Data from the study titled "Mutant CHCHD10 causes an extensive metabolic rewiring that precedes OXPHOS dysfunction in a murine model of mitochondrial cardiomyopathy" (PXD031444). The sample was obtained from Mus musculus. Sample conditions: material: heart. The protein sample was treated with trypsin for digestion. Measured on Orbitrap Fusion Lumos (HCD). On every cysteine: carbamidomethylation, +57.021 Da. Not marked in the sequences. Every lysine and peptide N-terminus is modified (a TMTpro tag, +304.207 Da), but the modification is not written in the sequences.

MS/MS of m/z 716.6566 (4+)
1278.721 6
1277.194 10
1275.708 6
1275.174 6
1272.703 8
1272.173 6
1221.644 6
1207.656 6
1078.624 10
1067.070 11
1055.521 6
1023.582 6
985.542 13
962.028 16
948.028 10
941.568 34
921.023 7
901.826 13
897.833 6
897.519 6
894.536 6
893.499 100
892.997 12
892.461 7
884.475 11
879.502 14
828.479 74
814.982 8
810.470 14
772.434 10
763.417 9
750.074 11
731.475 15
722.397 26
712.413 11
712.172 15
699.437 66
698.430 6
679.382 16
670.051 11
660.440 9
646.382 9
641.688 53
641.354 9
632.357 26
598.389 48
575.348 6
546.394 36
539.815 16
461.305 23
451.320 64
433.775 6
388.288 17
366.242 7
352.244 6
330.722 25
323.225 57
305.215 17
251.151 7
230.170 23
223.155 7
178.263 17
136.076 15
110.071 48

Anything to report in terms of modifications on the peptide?
None to report.

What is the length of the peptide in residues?
The peptide is 16 residues long.

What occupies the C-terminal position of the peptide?
Residue: lysine (K).

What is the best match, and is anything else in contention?
* LKNAYEESLEHLETFK (confident, 99%)

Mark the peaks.
* 451.320 = y1 +K
* 598.389 = y2 +F
* 699.437 = y3 +T
* 828.479 = y4 +E
* 941.568 = y5 +L
* 1078.624 = y6 +H
* 539.815 = y6^2+
* 1207.656 = y7 +E
* 772.434 = b8^2+
* 893.499 = b10^2+ +LE
* 962.028 = b11^2+ +H
* 641.688 = b11^3+
* 679.382 = b12^3+ +L
* 722.397 = b13^3+ +E
* 810.470 = y4-H2O
* 223.155 = HL-CO internal
* 251.151 = HL internal
* 110.071 = immonium H
* 136.076 = immonium Y
* 305.215 = whole tag

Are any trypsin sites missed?
The missed-cleavage count is 1, with no cut after K2.